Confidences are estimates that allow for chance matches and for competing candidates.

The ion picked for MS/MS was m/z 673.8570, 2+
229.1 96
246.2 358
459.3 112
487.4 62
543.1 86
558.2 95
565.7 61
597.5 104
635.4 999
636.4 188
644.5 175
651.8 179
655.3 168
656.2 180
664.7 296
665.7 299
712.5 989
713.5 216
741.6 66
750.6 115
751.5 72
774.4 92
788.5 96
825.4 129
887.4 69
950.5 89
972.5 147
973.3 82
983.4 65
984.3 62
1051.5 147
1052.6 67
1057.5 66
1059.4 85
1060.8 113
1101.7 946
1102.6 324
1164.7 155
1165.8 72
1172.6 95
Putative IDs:
1. [Delta:H(2)C(2)]-RLTAEDLFEAR - strong
Calculated mass: 1345.6990 Da; Precursor mass error: +0.3 ppm; Bonds covered: 9 of 10; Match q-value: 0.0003; Neutral mass: 1345.699 Da
Annotation:
229.1 y_2-NH3
246.2 y_2
597.5 b_5
635.4 y_5
636.4 y_5 isotope
664.7 prec-H2O(2+)
712.5 b_6
713.5 b_6 isotope
750.6 y_6
751.5 y_6 isotope
825.4 b_7
950.5 y_8
972.5 b_8
973.3 b_8 isotope
1051.5 y_9
1052.6 y_9 isotope
1101.7 b_9
1102.6 b_9 isotope
1164.7 y_10
1165.8 y_10 isotope
1172.6 b_10

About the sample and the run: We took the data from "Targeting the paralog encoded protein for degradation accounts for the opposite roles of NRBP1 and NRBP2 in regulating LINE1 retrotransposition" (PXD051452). The material is from Homo sapiens. The digestion used trypsin. Fragments were measured at unit resolution, so match them within 0.5 m/z.